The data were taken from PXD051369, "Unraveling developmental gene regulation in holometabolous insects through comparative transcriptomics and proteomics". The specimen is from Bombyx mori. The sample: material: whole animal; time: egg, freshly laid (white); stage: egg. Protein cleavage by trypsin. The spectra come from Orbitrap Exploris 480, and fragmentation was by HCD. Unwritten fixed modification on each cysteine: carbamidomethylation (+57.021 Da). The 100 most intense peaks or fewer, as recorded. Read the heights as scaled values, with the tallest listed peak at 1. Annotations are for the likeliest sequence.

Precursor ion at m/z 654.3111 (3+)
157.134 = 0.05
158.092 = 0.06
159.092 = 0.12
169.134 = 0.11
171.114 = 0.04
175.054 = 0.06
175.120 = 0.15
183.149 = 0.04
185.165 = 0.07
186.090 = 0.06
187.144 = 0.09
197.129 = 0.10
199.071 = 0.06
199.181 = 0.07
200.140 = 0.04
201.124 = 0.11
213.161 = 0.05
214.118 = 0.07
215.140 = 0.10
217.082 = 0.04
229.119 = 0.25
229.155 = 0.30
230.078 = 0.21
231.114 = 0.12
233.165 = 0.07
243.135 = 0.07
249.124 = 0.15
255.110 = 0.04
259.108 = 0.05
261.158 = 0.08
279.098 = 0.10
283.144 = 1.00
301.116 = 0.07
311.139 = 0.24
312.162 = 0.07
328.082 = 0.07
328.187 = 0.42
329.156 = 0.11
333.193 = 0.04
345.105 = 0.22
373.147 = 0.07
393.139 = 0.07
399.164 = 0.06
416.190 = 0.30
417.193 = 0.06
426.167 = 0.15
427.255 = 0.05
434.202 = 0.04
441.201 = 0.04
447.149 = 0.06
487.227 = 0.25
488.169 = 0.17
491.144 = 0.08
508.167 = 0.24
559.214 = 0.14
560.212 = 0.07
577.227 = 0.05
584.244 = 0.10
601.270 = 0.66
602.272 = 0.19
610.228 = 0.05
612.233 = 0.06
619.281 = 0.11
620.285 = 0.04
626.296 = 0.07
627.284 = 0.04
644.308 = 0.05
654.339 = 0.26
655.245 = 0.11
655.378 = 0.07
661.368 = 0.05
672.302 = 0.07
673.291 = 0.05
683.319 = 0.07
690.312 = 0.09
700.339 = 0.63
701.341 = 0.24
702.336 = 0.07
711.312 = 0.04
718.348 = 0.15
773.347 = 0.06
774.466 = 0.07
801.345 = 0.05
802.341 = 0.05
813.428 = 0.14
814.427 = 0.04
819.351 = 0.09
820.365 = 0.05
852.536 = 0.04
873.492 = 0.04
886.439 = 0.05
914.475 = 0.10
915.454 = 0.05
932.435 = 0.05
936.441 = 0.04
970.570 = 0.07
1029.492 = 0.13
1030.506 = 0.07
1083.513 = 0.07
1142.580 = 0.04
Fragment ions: nothing assigned
Peptide candidates: unidentified
Observed mass: 1959.911 Da